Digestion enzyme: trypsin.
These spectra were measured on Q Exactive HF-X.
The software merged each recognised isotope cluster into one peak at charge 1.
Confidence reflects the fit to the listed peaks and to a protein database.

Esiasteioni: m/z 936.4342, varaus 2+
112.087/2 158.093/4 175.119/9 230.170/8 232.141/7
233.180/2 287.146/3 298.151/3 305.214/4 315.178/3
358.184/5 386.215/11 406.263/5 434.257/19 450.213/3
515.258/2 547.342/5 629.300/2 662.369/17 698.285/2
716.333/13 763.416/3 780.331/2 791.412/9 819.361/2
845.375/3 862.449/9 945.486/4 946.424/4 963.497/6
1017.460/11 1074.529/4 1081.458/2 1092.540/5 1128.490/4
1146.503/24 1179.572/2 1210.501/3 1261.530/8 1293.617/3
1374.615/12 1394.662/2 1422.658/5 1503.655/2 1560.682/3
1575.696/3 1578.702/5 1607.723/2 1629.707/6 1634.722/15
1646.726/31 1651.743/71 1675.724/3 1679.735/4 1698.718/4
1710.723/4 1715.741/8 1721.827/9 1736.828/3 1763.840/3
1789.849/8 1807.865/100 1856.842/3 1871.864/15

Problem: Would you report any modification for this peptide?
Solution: Reportable modification: yes; a TMTpro tag on the N-terminus and oxidation on M12.

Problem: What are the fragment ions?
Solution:
mz,ion
175.119,y1 +R
232.141,y2 +G
450.213,y4 +AM(+15.99)
780.331,y7 +SNE
1081.458,y10 +ATE
1210.501,y11 +E
434.257,b1 +(+304.21)-E
547.342,b2 +L
662.369,b3 +D
791.412,b4 +E
862.449,b5 +A
963.497,b6 +T
1092.540,b7 +E
1179.572,b8 +S
1293.617,b9 +N
1422.658,b10 +E
158.093,y1-17
315.178,y3-64
386.215,y4-64
515.258,y5-64
629.300,y6-64
716.333,y7-64
845.375,y8-64
946.424,y9-64
1017.460,y10-64
1146.503,y11-64
1261.530,y12-64
1374.615,y13-64
945.486,b6-18
1074.529,b7-18
1679.735,b13-18
406.263,a1
763.416,a4
1394.662,a10
1871.864,p
112.087,imm. R-17
305.214,intact tag

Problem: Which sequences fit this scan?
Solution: {"(+304.21)-ELDEATESNEAM(+15.99)GR": "secure, 99%"}

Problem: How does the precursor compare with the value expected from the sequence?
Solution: The expected m/z is 936.4342, making the error 0.0 ppm.